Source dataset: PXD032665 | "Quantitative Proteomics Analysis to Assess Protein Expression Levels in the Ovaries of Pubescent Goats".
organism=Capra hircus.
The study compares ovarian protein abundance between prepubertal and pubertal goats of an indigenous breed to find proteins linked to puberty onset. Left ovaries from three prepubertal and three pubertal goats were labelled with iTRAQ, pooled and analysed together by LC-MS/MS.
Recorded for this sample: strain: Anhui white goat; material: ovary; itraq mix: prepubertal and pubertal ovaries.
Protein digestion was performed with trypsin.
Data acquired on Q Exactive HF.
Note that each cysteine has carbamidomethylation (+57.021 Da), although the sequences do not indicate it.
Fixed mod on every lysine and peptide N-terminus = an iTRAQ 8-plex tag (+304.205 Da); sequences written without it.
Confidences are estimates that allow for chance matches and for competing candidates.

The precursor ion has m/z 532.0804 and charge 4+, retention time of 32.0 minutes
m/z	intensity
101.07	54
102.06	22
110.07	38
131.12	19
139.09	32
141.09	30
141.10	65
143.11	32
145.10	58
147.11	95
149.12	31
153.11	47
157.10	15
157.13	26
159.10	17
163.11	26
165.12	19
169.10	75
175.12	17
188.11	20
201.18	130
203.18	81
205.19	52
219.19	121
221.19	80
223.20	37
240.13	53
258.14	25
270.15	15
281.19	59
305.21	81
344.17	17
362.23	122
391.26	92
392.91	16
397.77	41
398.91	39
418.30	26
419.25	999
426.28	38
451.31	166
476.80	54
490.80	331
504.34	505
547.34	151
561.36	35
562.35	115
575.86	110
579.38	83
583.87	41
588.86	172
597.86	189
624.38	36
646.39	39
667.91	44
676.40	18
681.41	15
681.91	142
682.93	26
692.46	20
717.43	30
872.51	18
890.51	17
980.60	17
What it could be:
- GKGEITPAAIQK, 0.99
Mods: only the fixed ones; Molecular formula: C74[13C]21H165N24[15N]3O26; Theoretical neutral mass: 2124.3035 Da; Mass error: -5.2 ppm; Cleavages seen: 11 of 11; Protein: SS18 N-terminal domain-containing protein (A0A8C2RL66); Taxon: Capra hircus; Precursor neutral mass: 2124.292 Da
Peak assignments: 451.31 (y1); 579.38 (y2); 692.46 (y3); 362.23 (b1); 397.77 (b2(2+)); 426.28 (b3(2+)); 980.60 (b4); 490.80 (b4(2+)); 547.34 (b5(2+)); 597.86 (b6(2+)); 646.39 (b7(2+)); 681.91 (b8(2+)); 717.43 (b9(2+)); 561.36 (y2-H2O); 562.35 (y2-NH3); 588.86 (b6-H2O(2+)); 240.13 (int(PAA)); 270.15 (int(TPA)); 101.07 (Imm-Q); 102.06 (Imm-E); 305.21 (intact tag)